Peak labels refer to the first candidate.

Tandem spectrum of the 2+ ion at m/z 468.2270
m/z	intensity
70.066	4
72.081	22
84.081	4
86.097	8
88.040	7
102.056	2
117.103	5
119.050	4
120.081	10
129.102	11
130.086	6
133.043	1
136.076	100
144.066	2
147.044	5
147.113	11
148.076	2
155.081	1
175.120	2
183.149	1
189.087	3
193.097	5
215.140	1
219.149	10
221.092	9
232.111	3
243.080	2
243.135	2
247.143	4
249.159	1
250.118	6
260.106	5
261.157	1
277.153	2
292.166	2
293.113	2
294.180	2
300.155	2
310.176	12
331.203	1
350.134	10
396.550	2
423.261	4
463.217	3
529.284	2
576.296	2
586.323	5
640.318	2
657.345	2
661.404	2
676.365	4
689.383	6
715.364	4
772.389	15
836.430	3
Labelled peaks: y1+ (147.113), y2+ (310.176), y3+ (423.261), y4+ (586.323), y5+ (715.364), y6+ (772.389), b2+ (221.092), b3+ (350.134), y1-H2O+ (129.102), y1-NH3+ (130.086), y2-H2O+ (292.166), a2+ (193.097), internal YL-CO (249.159), internal YL (277.153), internal EY (293.113), internal GEYL (463.217), imm(K-NH3) (84.081), imm(L/I) (86.097), imm(E) (102.056), imm(Y) (136.076)
Peptide candidates:
1. YGEYLYK [confident]
Modifications: none; Molecular formula: C46H62N8O13; Calculated monoisotopic mass: 934.4436 Da; Error: -4.5 ppm; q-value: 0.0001; Protein match: Dolichyl-diphosphooligosaccharide--protein glycosyltransferase 48 kDa subunit (PSYICH_LOCUS12072, A0A9P0D243); Neutral mass: 934.439 Da

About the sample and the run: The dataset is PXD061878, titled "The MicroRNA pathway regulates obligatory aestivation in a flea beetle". Taxon: Psylliodes chrysocephalus. Sample conditions: material: whole body, adult females (pool of 4). The digesting enzyme was trypsin. The instrument in this experiment was Q Exactive; ions were fragmented by HCD.